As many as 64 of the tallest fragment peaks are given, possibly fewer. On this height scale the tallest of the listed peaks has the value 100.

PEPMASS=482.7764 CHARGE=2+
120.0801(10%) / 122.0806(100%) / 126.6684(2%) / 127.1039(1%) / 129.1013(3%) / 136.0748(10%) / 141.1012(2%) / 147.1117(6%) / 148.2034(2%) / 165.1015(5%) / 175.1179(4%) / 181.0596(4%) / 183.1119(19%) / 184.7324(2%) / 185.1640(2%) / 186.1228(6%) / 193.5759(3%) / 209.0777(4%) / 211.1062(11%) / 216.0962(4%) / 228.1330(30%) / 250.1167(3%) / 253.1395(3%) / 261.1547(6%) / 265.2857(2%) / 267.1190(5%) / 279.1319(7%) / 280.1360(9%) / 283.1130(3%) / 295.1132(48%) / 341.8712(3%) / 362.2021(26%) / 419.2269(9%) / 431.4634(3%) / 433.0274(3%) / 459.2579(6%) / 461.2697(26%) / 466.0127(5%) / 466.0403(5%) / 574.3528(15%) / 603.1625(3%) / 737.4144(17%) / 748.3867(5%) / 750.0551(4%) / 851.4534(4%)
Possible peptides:
#1 LNYIVTNK, 0.99
Mods: none
Monoisotopic mass: 963.5389 Da
Precursor mass error: -0.7 ppm
Matched intensity: 34%
Bond coverage: 7 of 7
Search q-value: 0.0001
Measured neutral mass: 963.538 Da
Order taken from the database: none
Ion assignments:
mz,ion
129.1013,y1-H2O
136.0748,immonium Y
147.1117,y1
211.1062,b2-NH3
228.1330,b2
261.1547,y2
362.2021,y3
461.2697,y4
574.3528,y5
737.4144,y6
851.4534,y7

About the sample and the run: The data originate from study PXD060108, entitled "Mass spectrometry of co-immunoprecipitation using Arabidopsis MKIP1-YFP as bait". This one is from Arabidopsis thaliana. Sample conditions: strain: Col-0; extract: anti-YFP co-immunoprecipitate. Digest: trypsin. Mass spectrometer used: Q Exactive. The software merged each recognised isotope cluster into one peak at charge 1.